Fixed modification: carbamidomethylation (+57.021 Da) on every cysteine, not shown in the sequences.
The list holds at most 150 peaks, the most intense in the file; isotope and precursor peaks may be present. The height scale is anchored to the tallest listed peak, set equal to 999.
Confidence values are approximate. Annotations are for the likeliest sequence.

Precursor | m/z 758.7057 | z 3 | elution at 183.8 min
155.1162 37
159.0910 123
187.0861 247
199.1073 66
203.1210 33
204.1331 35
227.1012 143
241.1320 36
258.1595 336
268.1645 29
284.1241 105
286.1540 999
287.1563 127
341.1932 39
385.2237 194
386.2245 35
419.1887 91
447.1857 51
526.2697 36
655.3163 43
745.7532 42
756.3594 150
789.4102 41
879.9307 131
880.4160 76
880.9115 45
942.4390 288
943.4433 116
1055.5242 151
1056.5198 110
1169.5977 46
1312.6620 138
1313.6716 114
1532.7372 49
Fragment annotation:
m/z 204.1331: y2
m/z 341.1932: y3
m/z 526.2697: y5
m/z 655.3163: y6
m/z 756.3594: y7
m/z 942.4390: y8
m/z 1055.5242: y9
m/z 1312.6620: y12
m/z 1532.7372: y14
m/z 879.9307: y16++
m/z 286.1540: b2
m/z 385.2237: b3
m/z 258.1595: a2
m/z 199.1073: internal-PE-CO
m/z 227.1012: internal-PE
m/z 284.1241: internal-PEG
m/z 447.1857: internal-PEGY
m/z 159.0910: Imm-W
m/z 287.1563: b2 M+1
m/z 386.2245: b3 M+1
m/z 943.4433: y8 M+1
m/z 1056.5198: y9 M+1
m/z 1313.6716: y12 M+1
Candidates, best first:
1. VWVMPEGYGSLLWTEANHGK (high)
Modifications: none
Elemental formula: C105H152N26O29S
Explained intensity: 83%
Bonds covered: 12 of 19
Measured neutral mass: 2273.095 Da
Order not shown by the fragments: V1-W2, P5-E6, G7-Y8, G9-L11, A16-N17, G19-K20

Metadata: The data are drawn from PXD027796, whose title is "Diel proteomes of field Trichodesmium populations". Recorded for this sample: organism: Trichodesmium; material: colonies of mixed morphology; setting: open ocean surface, subtropical Atlantic; extract: SDS protein extract, tryptic digest. Protein digestion was performed with trypsin. MS/MS acquired on Q Exactive HF.